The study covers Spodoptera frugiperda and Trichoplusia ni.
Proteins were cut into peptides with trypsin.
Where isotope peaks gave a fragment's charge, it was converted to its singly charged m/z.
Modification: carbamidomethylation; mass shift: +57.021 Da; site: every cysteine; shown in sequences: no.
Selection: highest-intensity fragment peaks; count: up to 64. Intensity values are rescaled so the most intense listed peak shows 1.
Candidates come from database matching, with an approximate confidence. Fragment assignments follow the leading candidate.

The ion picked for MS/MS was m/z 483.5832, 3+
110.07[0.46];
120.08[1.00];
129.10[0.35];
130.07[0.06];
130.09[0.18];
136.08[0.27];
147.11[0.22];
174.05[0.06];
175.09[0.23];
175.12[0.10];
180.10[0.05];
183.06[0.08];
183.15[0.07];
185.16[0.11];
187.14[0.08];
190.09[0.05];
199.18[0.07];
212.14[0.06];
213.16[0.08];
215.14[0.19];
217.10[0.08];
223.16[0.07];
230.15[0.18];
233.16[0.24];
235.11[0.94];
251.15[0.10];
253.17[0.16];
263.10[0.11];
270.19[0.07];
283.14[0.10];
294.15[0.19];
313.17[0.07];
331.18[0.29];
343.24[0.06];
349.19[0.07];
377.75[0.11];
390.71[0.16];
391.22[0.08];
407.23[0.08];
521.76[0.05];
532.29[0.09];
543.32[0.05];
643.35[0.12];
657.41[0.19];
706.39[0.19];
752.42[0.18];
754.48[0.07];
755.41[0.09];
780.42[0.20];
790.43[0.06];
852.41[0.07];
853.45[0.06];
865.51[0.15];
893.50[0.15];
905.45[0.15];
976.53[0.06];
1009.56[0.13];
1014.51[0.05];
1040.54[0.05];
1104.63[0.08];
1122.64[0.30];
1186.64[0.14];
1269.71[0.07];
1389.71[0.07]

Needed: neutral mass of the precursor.
By the relation M = (m/z − 1.00728) × 3, M is 1447.728 Da.

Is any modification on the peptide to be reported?
Yes. Modification(s): oxidation on M10.

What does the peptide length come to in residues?
Its length is 11 residues.

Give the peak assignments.
147.11 -> y1, 294.15 -> y2, 407.23 -> y3, 1186.64 -> y9, 263.10 -> b2, 532.29 -> b4, 905.45 -> b7, 521.76 -> b8^2+, 129.10 -> y1-H2O, 130.09 -> y1-NH3, 230.15 -> y2-CH4SO, 1009.56 -> y8-CH4SO, 1122.64 -> y9-CH4SO, 1269.71 -> y10-CH4SO, 235.11 -> a2, 110.07 -> imm H, 120.08 -> imm F

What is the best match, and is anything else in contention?
DFLRPFEHIM[+15.9949]K
How sure: 99%

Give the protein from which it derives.
Brefeldin A-inhibited guanine nucleotide-exchange protein 1 isoform X1 (LOC118272918, A0A2H1V359, Spodoptera frugiperda), residues 1143 to 1153 (shared; other genes: 2).